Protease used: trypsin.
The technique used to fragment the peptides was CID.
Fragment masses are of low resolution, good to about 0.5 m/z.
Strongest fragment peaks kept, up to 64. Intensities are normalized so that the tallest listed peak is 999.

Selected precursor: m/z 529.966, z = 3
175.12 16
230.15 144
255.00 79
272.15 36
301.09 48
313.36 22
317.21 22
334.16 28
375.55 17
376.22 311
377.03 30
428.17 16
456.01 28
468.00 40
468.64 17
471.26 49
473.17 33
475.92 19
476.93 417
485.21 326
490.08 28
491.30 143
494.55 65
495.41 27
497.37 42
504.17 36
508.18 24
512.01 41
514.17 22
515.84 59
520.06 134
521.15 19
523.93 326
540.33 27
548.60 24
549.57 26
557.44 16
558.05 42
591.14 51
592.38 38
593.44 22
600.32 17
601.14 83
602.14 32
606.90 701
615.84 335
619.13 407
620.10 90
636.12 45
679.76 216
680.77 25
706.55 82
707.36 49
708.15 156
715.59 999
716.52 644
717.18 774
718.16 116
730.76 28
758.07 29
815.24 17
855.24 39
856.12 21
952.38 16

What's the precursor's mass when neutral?
1586.876 Da, which is the difference m/z − 1.00728 multiplied by 3.

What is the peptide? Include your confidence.
[TMT6plex]-SSSQPPRQDK[TMT6plex] [high]

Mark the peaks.
b1 (317.21), y1 (376.22), y1 13C (377.03), b7^2 or y6^2 (485.21), y2 or b3 (491.30), precursor-H2O^3 (523.93), b4-H2O or y3-H2O (601.14), b9^2 (606.90), y3 or b4 (619.13)

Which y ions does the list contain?
y1.

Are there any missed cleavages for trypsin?
Number missed: 1, directly after R7.